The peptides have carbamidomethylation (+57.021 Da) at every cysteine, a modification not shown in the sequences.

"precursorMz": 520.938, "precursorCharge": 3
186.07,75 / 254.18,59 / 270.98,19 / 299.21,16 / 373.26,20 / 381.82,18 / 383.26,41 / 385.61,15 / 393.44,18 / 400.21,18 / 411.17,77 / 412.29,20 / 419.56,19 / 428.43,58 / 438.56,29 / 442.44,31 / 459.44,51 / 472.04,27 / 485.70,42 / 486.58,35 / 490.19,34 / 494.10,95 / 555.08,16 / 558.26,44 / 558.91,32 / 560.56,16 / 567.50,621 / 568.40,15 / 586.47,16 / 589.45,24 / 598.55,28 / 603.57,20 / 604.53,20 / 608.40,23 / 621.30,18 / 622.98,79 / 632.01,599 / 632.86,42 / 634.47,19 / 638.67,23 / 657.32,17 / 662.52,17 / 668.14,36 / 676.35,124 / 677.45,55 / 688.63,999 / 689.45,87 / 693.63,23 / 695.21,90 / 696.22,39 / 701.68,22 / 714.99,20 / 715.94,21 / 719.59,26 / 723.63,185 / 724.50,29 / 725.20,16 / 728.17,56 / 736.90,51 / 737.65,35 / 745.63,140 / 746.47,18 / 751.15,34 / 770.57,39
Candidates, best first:
1. ANIEEELQMLKDK - 99%
Modified residues: none
Chemical formula: C66H113N17O24S
Calculated monoisotopic mass: 1559.7865 Da
Cleavages seen: 4 of 12
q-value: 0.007
Neutral mass: 1559.792 Da
Peak assignments:
ion	m/z
b2	186.07
b4-NH3	411.17
b4-NH3 M+1	412.29
y8-H2O²⁺ or y8-NH3²⁺	494.10
y9²⁺	567.50
y10²⁺	632.01
y11²⁺	688.63
y12²⁺	745.63

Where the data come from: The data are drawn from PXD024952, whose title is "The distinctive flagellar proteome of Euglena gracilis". The origin of the sample is Euglena gracilis. Proteomic study of the flagella and pellicle of the photosynthetic protist Euglena gracilis. Isolated flagellar and pellicle fractions were each compared with whole cell lysate, three replicates each, to find proteins enriched in each fraction. Protease used: trypsin. Spectra from LTQ Orbitrap Velos, fragmentation method CID. MS2 resolution: low (0.5 m/z tolerance).